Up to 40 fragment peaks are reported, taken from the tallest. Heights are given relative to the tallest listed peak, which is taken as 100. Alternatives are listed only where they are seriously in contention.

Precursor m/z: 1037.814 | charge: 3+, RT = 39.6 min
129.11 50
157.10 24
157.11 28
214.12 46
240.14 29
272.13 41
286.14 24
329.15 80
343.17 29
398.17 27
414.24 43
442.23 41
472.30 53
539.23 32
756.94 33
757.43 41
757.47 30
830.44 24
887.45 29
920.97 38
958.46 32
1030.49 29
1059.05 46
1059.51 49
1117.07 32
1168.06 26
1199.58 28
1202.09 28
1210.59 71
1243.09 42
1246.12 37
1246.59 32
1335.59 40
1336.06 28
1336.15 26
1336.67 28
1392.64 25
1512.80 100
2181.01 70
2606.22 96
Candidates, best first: {"GVGDIDASTDYNM[Oxidation]EDALLNDETRQPLSR": "90%"}
Formula: C127H203N37O52S
Intensity explained: 43%
Bonds covered: 7 of 27
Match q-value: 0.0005
Neutral mass: 3110.420 Da
Stretches of unproven order: G1-V2, D6-D10, Y11-D15, A16-Q24, P25-R28
Annotated peaks:
129.11 50 a2
157.10 24 b2
157.11 28 n/a
214.12 46 b3
240.14 29 n/a
272.13 41 n/a
286.14 24 int GDI
329.15 80 b4
343.17 29 n/a
398.17 27 n/a
414.24 43 a5
442.23 41 b5
472.30 53 y4
539.23 32 b6-H2O
756.94 33 n/a
757.43 41 n/a
757.47 30 n/a
830.44 24 n/a
887.45 29 n/a
920.97 38 n/a
958.46 32 n/a
1030.49 29 n/a
1059.05 46 n/a
1059.51 49 n/a
1117.07 32 n/a
1168.06 26 n/a
1199.58 28 n/a
1202.09 28 n/a
1210.59 71 n/a
1243.09 42 n/a
1246.12 37 n/a
1246.59 32 n/a
1335.59 40 y23++
1336.06 28 n/a
1336.15 26 n/a
1336.67 28 n/a
1392.64 25 n/a
1512.80 100 y13
2181.01 70 y18
2606.22 96 y23-CH4SO

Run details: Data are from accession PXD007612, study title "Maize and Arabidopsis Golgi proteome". Species in the dataset: Arabidopsis thaliana and Zea mays. The proteins were cleaved with trypsin. The experiment used TripleTOF 5600 as its mass spectrometer.